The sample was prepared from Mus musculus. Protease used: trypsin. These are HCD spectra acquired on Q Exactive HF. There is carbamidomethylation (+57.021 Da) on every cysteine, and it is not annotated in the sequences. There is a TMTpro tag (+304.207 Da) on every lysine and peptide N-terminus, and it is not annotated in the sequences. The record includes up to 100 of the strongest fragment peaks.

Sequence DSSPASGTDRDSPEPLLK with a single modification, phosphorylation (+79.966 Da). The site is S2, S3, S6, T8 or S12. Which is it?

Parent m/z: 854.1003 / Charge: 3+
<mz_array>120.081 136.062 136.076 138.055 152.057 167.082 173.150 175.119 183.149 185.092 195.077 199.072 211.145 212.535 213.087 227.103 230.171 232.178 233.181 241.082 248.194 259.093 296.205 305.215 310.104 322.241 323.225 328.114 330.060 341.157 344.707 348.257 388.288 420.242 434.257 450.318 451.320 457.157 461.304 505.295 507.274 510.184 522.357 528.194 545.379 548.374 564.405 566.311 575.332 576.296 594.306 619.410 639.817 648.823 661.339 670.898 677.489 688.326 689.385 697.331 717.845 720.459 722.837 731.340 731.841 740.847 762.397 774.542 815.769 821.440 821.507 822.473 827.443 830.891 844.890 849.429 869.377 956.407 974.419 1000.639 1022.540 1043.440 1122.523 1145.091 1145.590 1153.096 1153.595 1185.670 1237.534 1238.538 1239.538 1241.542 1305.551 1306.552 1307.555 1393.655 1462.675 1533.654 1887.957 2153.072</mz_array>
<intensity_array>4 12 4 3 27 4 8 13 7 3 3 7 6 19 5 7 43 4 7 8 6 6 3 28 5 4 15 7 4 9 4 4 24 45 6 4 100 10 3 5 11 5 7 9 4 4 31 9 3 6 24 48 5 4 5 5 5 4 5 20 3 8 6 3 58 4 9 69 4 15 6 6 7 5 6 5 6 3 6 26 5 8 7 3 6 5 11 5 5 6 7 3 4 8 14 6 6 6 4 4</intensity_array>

The assignment to S12 agrees with b(11)(2+) at 697.331, b(9) at 1122.523 and b(11) at 1393.655, while the assignment to T8 does not. Compatible with b(11)(2+) at 697.331, b(9) at 1122.523 and b(11) at 1393.655: S12. Not compatible: S6. The ion evidence from b(3) at 594.306, b(11)(2+) at 697.331 and b(5) at 762.397 matches a modified S12 and not a modification on S3. The modification sits at S12, so the peptide is DSSPASGTDRDS[Phospho]PEPLLK.

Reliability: 0.99
Assignments:
167.08  int(SP-H2O)
183.15  int(PL-CO)
185.09  int(SP)
211.15  int(PL)
227.10  int(PE)
305.22  cleaved tag
420.24  b(1)
451.32  y(1)
507.27  b(2)
564.41  y(2)
566.31  a(3)
576.30  b(3)-H2O
594.31  b(3)
639.82  b(10)(2+)
670.90  y(9)-H3PO4(2+)
677.49  y(3)
688.33  b(11)-H2O(2+)
697.33  b(11)(2+)
731.84  b(12)-H3PO4(2+)
762.40  b(5)
774.54  y(4)
821.44  precursor-H3PO4(3+)
844.89  b(14)-H3PO4(2+)
849.43  b(6)
1000.64  y(6)
1122.52  b(9)
1393.66  b(11)
1462.68  b(12)-H3PO4